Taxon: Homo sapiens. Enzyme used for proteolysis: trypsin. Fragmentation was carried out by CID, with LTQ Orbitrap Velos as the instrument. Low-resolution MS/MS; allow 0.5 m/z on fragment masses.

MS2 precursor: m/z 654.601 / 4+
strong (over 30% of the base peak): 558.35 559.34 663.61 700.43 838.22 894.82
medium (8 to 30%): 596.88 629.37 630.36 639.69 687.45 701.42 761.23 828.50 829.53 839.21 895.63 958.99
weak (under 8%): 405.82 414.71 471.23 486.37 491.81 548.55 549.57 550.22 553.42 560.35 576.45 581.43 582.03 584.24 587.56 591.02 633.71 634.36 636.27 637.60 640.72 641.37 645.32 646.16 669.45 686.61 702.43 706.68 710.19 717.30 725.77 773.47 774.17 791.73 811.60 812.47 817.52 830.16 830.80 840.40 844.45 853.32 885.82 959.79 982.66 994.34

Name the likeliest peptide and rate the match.
KIAELNLEALANHQEIQAAGQEPK - high

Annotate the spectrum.
558.35 [y5], 596.88 [b16^3], 629.37 [y6], 630.36 [y6+i], 639.69 [b17^3], 669.45 [b6], 700.43 [y7], 701.42 [y7+i], 761.23 [y14^2], 828.50 [y8], 829.53 [y8+i], 838.22 [b15^2], 894.82 [b16^2], 958.99 [b17^2], 982.66 [b9]